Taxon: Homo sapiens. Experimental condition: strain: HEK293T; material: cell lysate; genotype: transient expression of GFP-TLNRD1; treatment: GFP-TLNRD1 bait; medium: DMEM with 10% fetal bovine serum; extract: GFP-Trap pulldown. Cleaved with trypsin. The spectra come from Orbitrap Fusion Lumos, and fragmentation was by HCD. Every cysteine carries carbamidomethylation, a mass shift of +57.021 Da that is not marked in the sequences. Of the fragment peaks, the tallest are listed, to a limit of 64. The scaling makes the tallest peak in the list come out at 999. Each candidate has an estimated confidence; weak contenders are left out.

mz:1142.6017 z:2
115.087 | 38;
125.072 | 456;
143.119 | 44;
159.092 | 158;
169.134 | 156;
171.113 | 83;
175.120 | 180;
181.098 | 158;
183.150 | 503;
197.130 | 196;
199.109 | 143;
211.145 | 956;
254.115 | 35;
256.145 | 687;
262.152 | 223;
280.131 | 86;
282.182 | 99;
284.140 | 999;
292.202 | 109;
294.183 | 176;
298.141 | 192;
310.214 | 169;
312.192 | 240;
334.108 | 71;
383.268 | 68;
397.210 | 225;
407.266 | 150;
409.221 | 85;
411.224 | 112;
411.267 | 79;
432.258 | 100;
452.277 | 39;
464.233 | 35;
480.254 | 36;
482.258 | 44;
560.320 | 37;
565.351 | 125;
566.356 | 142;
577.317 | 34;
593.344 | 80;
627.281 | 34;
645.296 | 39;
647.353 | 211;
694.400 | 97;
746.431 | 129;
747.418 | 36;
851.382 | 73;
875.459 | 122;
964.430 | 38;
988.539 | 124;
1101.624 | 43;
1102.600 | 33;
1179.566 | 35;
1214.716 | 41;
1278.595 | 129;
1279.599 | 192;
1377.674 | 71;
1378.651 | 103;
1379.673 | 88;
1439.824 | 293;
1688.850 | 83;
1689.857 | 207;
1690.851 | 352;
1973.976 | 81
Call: (fo)-ATPLADM(ox)TPQLLLEVSQGLSR
Estimated confidence: 0.85
Other possibilities: something else (prob. 0.15)
Modified residues: formylation on the N-terminus and oxidation on M7
Chemical formula: C98H166N26O34S
Mass error: +4.7 ppm
Explained intensity: 18%
Species: Homo sapiens
Observed mass: 2283.189 Da
Annotation:
| m/z | ion |
|---|---|
| 1439.82 | y(13) |
| 262.15 | y(2) |
| 647.35 | y(6) |
| 298.14 | b(3) |
| 175.12 | y(1) |
| 988.54 | y(9) |
| 875.46 | y(8) |
| 411.22 | b(4) |
| 432.26 | y(4) |
| 280.13 | b(3)-H2O |
| 482.26 | b(5) |
| 1101.62 | y(10) |
| 1214.72 | y(11) |
| 560.32 | y(5) |